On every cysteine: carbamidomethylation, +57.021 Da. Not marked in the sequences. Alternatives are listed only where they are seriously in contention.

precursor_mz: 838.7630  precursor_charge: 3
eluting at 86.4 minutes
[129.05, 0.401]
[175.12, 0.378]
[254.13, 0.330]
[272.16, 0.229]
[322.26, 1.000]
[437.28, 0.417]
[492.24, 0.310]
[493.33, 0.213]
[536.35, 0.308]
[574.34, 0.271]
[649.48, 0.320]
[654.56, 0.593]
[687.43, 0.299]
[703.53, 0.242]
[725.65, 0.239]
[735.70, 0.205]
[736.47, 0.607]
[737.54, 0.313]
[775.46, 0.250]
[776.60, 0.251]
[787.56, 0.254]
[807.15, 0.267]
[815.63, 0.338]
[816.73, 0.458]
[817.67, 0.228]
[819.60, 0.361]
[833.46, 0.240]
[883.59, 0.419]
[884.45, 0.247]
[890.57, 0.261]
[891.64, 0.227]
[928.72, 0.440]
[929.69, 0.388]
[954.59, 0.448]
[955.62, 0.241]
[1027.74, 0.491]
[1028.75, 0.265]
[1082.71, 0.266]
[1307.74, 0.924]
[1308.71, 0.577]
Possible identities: {"KLPESFLIVGM[+15.9949]SNQAM[+15.9949]SLVDFR": 0.99}
PTMs: oxidation on M11 and oxidation on M16 | Chemical formula: C111H180N28O34S2 | Calculated monoisotopic mass: 2513.2658 Da | Intensity explained: 51% | Bond coverage: 12 of 21 | Protein: Glucose-6-phosphate 1-dehydrogenase (TGME49_294200, A0A125YWK7) | Protein positions: 84-105 | Taxon: Toxoplasma gondii
Peak assignments: 175.12 [y1]; 322.26 [y2]; 437.28 [y3]; 536.35 [y4]; 649.48 [y5]; 735.70 [y13-18^2]; 736.47 [y6]; 737.54 [y6 13C]; 787.56 [a7]; 815.63 [b7]; 816.73 [b15^2]; 883.59 [y7]; 884.45 [y7 13C]; 928.72 [b8]; 954.59 [y8]; 955.62 [y8 13C]; 1027.74 [b9]; 1028.75 [b9 13C]; 1082.71 [y9]

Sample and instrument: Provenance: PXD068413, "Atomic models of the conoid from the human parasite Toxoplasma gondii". This sample is of Toxoplasma gondii origin. Digestion was done with trypsin. Acquisition was done on Orbitrap Eclipse. The fragment scans are low resolution (about ±0.5 m/z).